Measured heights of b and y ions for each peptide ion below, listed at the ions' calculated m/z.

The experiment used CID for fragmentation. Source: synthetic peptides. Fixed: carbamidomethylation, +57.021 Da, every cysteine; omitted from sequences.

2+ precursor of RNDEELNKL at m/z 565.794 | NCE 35
757.3475 ... 100 (b6)
871.3904 ... 94 (b7)
644.2634 ... 61 (b5)
386.1783 ... 24 (b3)
515.2208 ... 15 (b4)
745.4091 ... 14 (y6)
260.1969 ... 12 (y2)
487.3239 ... 11 (y4)
487.7431 ... 11 (y8^2+)
999.4854 ... 9 (b8)
500.2463 ... 8 (b8^2+)
616.3665 ... 8 (y5)
374.2398 ... 7 (y3)
244.1656 ... 4 (y4^2+)
373.2082 ... 3 (y6^2+)
271.1513 ... 2 (b2)
322.6353 ... 2 (b5^2+)
436.1989 ... 1 (b7^2+)
974.4789 ... 1 (y8)

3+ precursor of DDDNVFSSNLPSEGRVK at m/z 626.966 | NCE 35
660.8489 ... 100 (y12^2+)
587.3148 ... 33 (y11^2+)
824.9181 ... 30 (y15^2+)
559.1995 ... 29 (b5)
767.4046 ... 17 (y14^2+)
543.7988 ... 10 (y10^2+)
386.7192 ... 5 (y7^2+)
460.1310 ... 5 (b4)
443.2613 ... 4 (y8^2+)
231.0612 ... 3 (b2)
706.2679 ... 3 (b6)
346.0881 ... 2 (b3)
500.2827 ... 2 (y9^2+)
817.3581 ... 2 (b15^2+)
772.4312 ... 1 (y7)
1107.4589 ... 1 (b10)

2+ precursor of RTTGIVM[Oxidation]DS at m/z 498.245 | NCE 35
529.3093 ... 100 (b5)
467.1806 ... 93 (y4)
628.3777 ... 77 (b6)
445.7237 ... 58 (b8^2+)
368.1122 ... 49 (y3)
775.4131 ... 49 (b7)
221.0768 ... 18 (y2)
388.2102 ... 13 (b7^2+)
738.3339 ... 9 (y7)
258.1561 ... 7 (b2)
359.2037 ... 6 (b3)
890.4400 ... 6 (b8)
416.2252 ... 4 (b4)
637.2861 ... 3 (y6)
580.2647 ... 2 (y5)
314.6925 ... 1 (b6^2+)

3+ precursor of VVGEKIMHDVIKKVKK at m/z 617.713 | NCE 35
826.9976 ... 100 (y14^2+)
853.0133 ... 46 (b15^2+)
611.3367 ... 18 (b11^2+)
502.3712 ... 16 (y4)
505.2604 ... 13 (b9^2+)
788.9658 ... 13 (b14^2+)
733.9656 ... 12 (y12^2+)
739.4316 ... 10 (b13^2+)
669.9182 ... 9 (y11^2+)
513.3031 ... 8 (b5)
554.7946 ... 7 (b10^2+)
743.5502 ... 7 (y6)
876.5319 ... 7 (y15^2+)
1009.5135 ... 7 (b9)
630.4661 ... 6 (y5)
675.3841 ... 6 (b12^2+)
199.1441 ... 5 (b2)
421.8129 ... 5 (y7^2+)
842.6186 ... 5 (y7)
798.4869 ... 4 (y13^2+)
894.4866 ... 4 (b8)
385.2082 ... 3 (b4)
479.3264 ... 3 (y8^2+)
757.4277 ... 3 (b7)
957.6455 ... 3 (y8)
257.1552 ... 2 (b5^2+)
275.2078 ... 2 (y2)
374.2762 ... 2 (y3)
447.7469 ... 2 (b8^2+)
626.3872 ... 2 (b6)
372.2787 ... 1 (y6^2+)
1108.5819 ... 1 (b10)
1221.6660 ... 1 (b11)